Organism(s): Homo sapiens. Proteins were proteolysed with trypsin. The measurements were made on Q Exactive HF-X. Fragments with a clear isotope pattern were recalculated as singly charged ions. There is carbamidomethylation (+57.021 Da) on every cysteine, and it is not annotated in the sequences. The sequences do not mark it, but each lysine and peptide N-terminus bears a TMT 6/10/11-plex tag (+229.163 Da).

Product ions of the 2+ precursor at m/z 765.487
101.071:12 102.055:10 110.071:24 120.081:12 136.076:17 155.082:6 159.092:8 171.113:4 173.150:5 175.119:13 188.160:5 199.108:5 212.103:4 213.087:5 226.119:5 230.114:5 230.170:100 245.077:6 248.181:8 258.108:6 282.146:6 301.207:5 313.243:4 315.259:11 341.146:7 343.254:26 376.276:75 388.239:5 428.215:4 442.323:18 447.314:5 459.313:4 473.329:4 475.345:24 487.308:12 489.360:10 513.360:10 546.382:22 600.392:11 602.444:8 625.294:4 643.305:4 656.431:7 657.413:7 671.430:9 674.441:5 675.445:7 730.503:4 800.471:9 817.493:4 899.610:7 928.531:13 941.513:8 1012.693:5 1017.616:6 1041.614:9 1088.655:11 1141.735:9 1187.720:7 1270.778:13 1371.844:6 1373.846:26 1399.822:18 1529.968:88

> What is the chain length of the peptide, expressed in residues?
Residues: 10.

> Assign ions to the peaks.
[(376.276, "y1 +K"), (489.360, "y2 +L"), (602.444, "y3 +L"), (730.503, "y4 +Q"), (1017.616, "y7 +SAE"), (1088.655, "y8 +A"), (1187.720, "y9 +V"), (343.254, "b1 +L"), (442.323, "b2 +V"), (513.360, "b3 +A"), (600.392, "b4 +S"), (671.430, "b5 +A"), (800.471, "b6 +E"), (928.531, "b7 +Q"), (1041.614, "b8 +L"), (315.259, "a1"), (1529.968, "precursor"), (212.103, "int ASA-H2O"), (230.114, "int ASA"), (101.071, "Q immonium"), (102.055, "E immonium"), (230.170, "whole tag")]

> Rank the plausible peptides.
LVASAEQLLK (0.99)

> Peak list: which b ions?
b1, b2, b3, b4, b5, b6, b7 and b8.

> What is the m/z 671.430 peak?
Peak m/z 671.430 -> b5: the first 5 residues (LVASA), charge 1+.

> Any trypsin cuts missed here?
No, none.

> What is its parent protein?
Dipeptidyl peptidase 3 (DPP3, Q9NY33), residues 346 to 355.